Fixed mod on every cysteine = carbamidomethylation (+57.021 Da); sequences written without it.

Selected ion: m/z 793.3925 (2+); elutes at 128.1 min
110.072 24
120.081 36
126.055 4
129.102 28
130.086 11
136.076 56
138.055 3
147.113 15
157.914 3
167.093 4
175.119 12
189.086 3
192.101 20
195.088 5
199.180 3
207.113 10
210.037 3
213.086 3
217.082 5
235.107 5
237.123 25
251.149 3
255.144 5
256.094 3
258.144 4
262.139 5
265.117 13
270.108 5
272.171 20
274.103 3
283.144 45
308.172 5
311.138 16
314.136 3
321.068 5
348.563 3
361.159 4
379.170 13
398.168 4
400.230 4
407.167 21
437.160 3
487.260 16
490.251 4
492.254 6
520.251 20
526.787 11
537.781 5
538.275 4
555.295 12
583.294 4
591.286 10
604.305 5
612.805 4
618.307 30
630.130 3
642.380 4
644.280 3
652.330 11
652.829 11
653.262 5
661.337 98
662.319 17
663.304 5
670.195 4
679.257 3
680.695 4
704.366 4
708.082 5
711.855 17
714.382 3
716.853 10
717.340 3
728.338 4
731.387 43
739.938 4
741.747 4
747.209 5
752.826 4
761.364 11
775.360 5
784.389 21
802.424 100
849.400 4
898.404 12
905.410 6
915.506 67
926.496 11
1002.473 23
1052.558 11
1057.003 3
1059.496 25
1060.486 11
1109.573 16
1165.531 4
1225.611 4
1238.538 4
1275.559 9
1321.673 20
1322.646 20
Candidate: YTPDGHLALMSQPR
Match confidence: 99%
Close rivals: none
Mods: none; Formula: C69H108N20O21S; Calculated mass: 1584.7719 Da; Precursor neutral mass: 1584.770 Da
Peaks accounted for: [(110.072, "imm. H"), (136.076, "imm. Y"), (167.093, "internal-GH-28"), (175.119, "y(1)"), (195.088, "internal-GH"), (213.086, "internal-PD"), (237.123, "a(2)"), (251.149, "internal-HL"), (255.144, "y(2)-17"), (265.117, "b(2)"), (270.108, "internal-PDG"), (272.171, "y(2)"), (308.172, "internal-GHL"), (314.136, "internal-TPD"), (400.230, "y(3)"), (407.167, "internal-PDGH"), (487.260, "y(4)"), (520.251, "internal-PDGHL"), (526.787, "y(9)(2+)"), (555.295, "y(10)(2+)"), (591.286, "internal-PDGHLA"), (604.305, "y(11)-17(2+)"), (612.805, "y(11)(2+)"), (618.307, "y(5)"), (652.330, "y(12)-18(2+)"), (652.829, "y(12)-17(2+)"), (653.262, "b(6)-18"), (661.337, "y(12)(2+)"), (711.855, "y(13)(2+)"), (731.387, "y(6)"), (784.389, "prec-18(2+)"), (802.424, "y(7)"), (915.506, "y(8)"), (1052.558, "y(9)"), (1109.573, "y(10)"), (1321.673, "y(12)")]

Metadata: Organism of origin: Homo sapiens. Conditions of this sample: material: ejaculated spermatozoa. Digestion was done with trypsin. The fragments were produced by HCD.